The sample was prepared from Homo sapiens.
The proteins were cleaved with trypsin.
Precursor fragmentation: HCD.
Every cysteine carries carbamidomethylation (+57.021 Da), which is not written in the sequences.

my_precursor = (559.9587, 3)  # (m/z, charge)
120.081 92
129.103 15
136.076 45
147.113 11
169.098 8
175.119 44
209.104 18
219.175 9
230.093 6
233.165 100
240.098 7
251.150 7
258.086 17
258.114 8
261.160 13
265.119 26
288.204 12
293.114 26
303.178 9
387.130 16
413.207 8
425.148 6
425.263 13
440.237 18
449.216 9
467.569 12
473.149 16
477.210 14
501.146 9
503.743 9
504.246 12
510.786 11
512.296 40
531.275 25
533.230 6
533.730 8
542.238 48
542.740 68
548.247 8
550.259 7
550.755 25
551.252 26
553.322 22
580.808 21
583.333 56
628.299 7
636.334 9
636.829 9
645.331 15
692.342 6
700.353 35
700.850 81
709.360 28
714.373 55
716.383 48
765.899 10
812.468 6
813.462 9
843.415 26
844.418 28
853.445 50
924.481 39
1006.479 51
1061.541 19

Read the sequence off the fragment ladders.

The precursor is at m/z 559.9587, its charge is 3+, and its neutral mass is 1676.854 Da.

With water plus a proton (19.018) as the starting point, the y ladder from the C-terminus reads:
y1 175.119: +156.101 = R
y2 303.178: +128.059 = Q
y3 440.237: +137.059 = H
y4 553.322: +113.085 = L/I
y5 716.383: +163.061 = Y
y6 853.445: +137.062 = H
y7 924.481: +71.036 = A
y8 1061.541: +137.060 = H
What remains between the final y ion and the whole peptide (MH+)? 616.32 = an unassigned stretch

Reading, N- to C-terminus: [616.32]HAHYLHQR (unresolved stretches are given as masses). L = Leu or Ile.

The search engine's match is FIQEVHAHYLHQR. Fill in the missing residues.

FIQEV weighs 616.322, for the gap of 616.32.
Calculated mass 1676.854 Da; observed 1676.854 Da.

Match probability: 0.99
Peak identities:
  120.081 immonium F
  136.076 immonium Y
  175.119 y1
  209.104 int. HA
  233.165 a2
  251.150 int. LH
  261.160 b2
  303.178 y2
  440.237 y3
  531.275 y8²⁺
  553.322 y4
  580.808 y9²⁺
  645.331 y10²⁺
  700.353 y11-H2O²⁺
  700.850 y11-NH3²⁺
  709.360 y11²⁺
  716.383 y5
  765.899 y12²⁺
  853.445 y6
  924.481 y7
  1061.541 y8